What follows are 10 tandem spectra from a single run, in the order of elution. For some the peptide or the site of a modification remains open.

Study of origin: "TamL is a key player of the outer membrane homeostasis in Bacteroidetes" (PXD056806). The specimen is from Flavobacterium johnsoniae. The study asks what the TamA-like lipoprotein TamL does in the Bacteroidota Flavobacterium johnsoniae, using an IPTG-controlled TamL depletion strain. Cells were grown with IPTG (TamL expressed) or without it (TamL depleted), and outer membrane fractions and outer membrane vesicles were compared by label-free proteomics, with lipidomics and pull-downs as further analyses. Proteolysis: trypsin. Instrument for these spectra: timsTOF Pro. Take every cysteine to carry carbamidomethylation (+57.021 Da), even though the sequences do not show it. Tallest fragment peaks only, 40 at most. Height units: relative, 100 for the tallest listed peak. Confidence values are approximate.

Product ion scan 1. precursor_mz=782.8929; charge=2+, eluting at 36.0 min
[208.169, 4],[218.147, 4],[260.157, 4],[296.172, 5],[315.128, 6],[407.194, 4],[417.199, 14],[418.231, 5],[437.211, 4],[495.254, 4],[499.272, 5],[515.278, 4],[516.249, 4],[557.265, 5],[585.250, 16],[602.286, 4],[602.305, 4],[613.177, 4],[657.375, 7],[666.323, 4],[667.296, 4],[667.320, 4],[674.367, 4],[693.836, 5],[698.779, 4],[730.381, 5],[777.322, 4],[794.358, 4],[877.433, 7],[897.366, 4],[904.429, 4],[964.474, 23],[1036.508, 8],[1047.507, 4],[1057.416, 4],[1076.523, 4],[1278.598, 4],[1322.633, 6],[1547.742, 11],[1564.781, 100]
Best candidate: KNALMVNQFQDEK [0.90]
Bonds covered: 4 of 12
Peak labels:
m/z 296.172: b3-18
m/z 657.375: b6
m/z 666.323: y5
m/z 794.358: y6
m/z 1322.633: y11
m/z 1564.781: prec
Probable second peptide in the scan: SSIENASFNTPAEAK/2 at m/z 783.38, with b4 417.199, y4 418.231, y5 515.278, y9 964.474, y12 1278.598

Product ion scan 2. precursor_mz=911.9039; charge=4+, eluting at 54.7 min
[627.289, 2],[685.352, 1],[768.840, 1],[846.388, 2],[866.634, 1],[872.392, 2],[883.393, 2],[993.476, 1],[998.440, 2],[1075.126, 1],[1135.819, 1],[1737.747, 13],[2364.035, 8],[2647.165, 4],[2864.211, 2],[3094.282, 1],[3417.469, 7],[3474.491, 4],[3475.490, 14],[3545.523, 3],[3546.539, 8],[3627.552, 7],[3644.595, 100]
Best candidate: VAGPVENNGCPWPDTDKDGVFDKDDACPDTAGPK [0.60]; or another sequence or form [0.40]
Peak labels:
m/z 685.352: y7
m/z 768.840: y14^2
m/z 998.440: b10
m/z 1737.747: y32^2
m/z 2364.035: y22
m/z 2647.165: y24
m/z 2864.211: y26
m/z 3417.469: y31
m/z 3474.491: y32
m/z 3475.490: y32 isotope
m/z 3545.523: y33
m/z 3546.539: y33 isotope
m/z 3644.595: prec

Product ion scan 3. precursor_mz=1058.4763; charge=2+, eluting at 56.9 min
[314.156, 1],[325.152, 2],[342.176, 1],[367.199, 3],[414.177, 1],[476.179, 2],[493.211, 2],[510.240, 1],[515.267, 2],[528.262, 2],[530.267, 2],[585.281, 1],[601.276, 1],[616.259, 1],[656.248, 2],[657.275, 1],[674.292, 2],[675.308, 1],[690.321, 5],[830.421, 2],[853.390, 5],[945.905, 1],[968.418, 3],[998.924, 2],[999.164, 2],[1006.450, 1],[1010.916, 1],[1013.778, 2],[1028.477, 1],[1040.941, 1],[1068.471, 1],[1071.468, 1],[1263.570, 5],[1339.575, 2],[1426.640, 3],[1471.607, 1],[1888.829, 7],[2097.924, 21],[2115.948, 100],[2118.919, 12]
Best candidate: NINGQYYNTSMNTTFGYK [0.90]
Bonds covered: 6 of 17
Peak labels:
m/z 325.152: b3-17
m/z 342.176: b3
m/z 367.199: y3
m/z 510.240: b5-17
m/z 690.321: b6
m/z 853.390: b7
m/z 1068.471: b9
m/z 1263.570: y11
m/z 1426.640: y12
m/z 1888.829: y16
m/z 2115.948: prec

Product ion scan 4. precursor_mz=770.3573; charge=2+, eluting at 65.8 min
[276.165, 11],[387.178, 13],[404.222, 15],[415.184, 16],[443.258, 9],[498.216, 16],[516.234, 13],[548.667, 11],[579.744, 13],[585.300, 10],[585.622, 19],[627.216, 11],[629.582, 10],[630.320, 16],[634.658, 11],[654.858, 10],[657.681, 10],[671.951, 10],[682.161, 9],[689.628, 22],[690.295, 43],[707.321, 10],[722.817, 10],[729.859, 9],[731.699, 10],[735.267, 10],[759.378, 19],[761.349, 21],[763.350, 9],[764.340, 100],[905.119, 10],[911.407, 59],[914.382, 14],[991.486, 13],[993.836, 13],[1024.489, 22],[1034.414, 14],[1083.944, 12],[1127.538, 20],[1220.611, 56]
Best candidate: GEDLTIFGDGMQTR [0.99]
Bonds covered: 7 of 13
Peak labels:
m/z 276.165: y2
m/z 404.222: y3
m/z 415.184: b4
m/z 498.216: b5-18
m/z 516.234: b5
m/z 690.295: y6-17
m/z 707.321: y6
m/z 761.349: prec-18^2
m/z 764.340: y7
m/z 911.407: y8
m/z 1024.489: y9
m/z 1220.611: y11-18

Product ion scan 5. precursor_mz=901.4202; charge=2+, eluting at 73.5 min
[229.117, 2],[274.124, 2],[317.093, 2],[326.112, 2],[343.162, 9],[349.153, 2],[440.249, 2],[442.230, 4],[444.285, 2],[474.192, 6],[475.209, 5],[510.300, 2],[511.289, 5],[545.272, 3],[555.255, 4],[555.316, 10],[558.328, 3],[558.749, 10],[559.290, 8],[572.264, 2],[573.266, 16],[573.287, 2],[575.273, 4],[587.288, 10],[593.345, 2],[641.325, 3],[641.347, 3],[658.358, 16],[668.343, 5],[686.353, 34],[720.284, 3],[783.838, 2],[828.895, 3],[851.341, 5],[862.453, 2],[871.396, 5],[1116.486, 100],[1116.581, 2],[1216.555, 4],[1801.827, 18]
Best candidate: MIGGDLVPPAMCYYSK [0.60]; or another sequence or form [0.40]
Peak labels:
m/z 229.117: int(DL)
m/z 343.162: int(IGGD)
m/z 558.749: y9^2
m/z 559.290: a6
m/z 587.288: b6
m/z 658.358: a7
m/z 668.343: b7-18
m/z 686.353: b7
m/z 720.284: int(PPAMCY)
m/z 851.341: y6
m/z 862.453: b9-18
m/z 1116.486: y9
m/z 1801.827: prec

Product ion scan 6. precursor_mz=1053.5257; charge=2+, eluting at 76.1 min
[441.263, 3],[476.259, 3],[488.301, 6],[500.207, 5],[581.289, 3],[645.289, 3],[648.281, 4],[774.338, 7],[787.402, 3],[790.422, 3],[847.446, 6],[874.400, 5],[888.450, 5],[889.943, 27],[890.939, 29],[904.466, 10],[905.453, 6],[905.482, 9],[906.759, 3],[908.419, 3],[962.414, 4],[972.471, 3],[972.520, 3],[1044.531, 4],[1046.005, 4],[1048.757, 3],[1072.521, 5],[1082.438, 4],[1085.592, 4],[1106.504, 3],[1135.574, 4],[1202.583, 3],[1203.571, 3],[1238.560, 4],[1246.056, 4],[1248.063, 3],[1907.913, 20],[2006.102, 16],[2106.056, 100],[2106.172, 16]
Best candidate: VVEPGDFEVMVGGNSTDLLK [0.90]
Bonds covered: 7 of 19
Peak labels:
m/z 488.301: y4
m/z 645.289: int(PGDFEV)
m/z 790.422: y7
m/z 847.446: y8
m/z 889.943: y17^2
m/z 904.466: y9
m/z 972.471: b9
m/z 1044.531: prec-18^2
m/z 1202.583: b11
m/z 1907.913: y18

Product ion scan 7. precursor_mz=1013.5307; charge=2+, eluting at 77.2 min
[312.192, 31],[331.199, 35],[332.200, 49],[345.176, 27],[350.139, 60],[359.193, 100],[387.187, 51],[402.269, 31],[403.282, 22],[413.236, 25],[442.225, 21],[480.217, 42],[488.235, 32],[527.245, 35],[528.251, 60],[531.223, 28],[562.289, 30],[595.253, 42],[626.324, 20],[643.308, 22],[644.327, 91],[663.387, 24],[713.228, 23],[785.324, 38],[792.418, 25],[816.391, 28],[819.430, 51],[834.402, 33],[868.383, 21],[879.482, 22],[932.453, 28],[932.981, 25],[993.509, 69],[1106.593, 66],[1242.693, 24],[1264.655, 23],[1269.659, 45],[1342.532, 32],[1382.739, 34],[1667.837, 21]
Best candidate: TSGLEGVLYIDSQNFAIAK [0.90]
Bonds covered: 8 of 18
Peak labels:
m/z 331.199: a4
m/z 332.200: int(FAI)
m/z 359.193: b4
m/z 387.187: int(SGLE)
m/z 402.269: y4
m/z 488.235: b5
m/z 527.245: b6-18
m/z 626.324: b7-18
m/z 644.327: b7
m/z 663.387: y6
m/z 993.509: y9
m/z 1106.593: y10
m/z 1269.659: y11
m/z 1382.739: y12
m/z 1667.837: y15

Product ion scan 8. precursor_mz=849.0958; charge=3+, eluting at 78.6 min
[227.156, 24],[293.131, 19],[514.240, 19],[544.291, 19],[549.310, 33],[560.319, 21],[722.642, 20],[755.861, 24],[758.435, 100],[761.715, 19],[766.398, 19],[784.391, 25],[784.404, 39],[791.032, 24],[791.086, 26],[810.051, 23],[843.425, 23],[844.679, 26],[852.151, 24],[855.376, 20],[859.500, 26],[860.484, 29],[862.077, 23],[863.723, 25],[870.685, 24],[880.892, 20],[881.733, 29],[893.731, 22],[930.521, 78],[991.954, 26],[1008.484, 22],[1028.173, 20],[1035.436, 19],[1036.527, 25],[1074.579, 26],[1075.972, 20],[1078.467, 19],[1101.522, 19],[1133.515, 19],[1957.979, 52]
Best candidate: ASPAMLGGVFVDYYGSATPLSQVSK [0.60]; or another sequence or form [0.40]
Peak labels:
m/z 758.435: y7
m/z 766.398: b9-18
m/z 784.404: b9
m/z 843.425: prec-17^3
m/z 859.500: y8
m/z 930.521: y9
m/z 1074.579: y11
m/z 1101.522: y21-17^2
m/z 1957.979: y19-17

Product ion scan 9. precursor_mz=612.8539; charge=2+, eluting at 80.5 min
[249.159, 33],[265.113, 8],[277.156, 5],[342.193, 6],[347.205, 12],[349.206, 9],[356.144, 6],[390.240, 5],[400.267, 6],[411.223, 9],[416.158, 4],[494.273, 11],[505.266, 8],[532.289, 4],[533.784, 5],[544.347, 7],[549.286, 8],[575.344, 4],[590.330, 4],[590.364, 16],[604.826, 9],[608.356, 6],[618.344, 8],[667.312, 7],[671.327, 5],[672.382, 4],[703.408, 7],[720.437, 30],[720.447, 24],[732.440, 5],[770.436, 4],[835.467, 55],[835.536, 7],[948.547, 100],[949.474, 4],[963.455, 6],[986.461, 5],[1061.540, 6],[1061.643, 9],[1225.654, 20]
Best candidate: YILDIIFATR [0.99]
Bonds covered: 7 of 9
Peak labels:
m/z 249.159: a2
m/z 277.156: b2
m/z 347.205: y3
m/z 390.240: b3
m/z 494.273: y4
m/z 505.266: b4
m/z 590.330: y5-17
m/z 618.344: b5
m/z 703.408: y6-17
m/z 720.437: y6
m/z 835.467: y7
m/z 948.547: y8
m/z 1061.643: y9

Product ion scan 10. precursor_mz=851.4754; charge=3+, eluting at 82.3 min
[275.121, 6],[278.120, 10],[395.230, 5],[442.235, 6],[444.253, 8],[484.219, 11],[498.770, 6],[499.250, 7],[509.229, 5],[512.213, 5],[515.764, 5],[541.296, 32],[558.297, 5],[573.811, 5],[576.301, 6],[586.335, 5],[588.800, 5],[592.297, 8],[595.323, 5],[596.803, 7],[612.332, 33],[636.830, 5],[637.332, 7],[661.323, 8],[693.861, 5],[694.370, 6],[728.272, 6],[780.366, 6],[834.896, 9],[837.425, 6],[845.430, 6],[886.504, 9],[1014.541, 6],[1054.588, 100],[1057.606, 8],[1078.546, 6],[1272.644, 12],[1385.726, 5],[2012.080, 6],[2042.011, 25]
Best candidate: IEQGLAPTSVFELLPAPTGSIGNIK [0.90]
Bonds covered: 7 of 24
Peak labels:
m/z 395.230: y8^2
m/z 541.296: b5
m/z 612.332: b6
m/z 886.504: y9
m/z 1054.588: y11
m/z 1272.644: b12
m/z 1385.726: b13
m/z 2012.080: y20